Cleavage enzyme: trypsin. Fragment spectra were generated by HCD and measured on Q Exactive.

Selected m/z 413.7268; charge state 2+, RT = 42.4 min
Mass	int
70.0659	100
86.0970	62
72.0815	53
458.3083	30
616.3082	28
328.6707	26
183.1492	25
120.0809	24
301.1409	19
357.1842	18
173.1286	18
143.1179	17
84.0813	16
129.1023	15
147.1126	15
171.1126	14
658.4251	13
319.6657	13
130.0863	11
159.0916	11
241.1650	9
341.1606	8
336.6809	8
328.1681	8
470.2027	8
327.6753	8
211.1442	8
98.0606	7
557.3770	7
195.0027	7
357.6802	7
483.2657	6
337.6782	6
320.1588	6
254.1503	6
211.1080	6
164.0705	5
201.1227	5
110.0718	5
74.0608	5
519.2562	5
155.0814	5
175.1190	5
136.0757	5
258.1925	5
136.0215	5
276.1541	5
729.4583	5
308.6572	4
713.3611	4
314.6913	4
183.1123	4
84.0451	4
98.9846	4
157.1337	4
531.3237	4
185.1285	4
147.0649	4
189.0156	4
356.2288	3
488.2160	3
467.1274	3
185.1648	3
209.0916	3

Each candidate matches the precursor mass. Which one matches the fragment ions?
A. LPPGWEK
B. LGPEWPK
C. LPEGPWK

A. Matches (b and y ions) = 8 for A, 5 for B and 6 for C.

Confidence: firm
Assignments: 147.1126 y1; 276.1541 y2; 519.2562 y4; 616.3082 y5; 308.6572 y5^2+; 713.3611 y6; 357.1842 y6^2+; 211.1442 b2; 129.1023 y1-H2O; 130.0863 y1-NH3; 183.1492 a2; 341.1606 internal PGW; 470.2027 internal PGWE; 70.0659 imm. P; 84.0451 imm. E-H2O; 84.0813 imm. K-NH3; 86.0970 imm. L/I; 159.0916 imm. W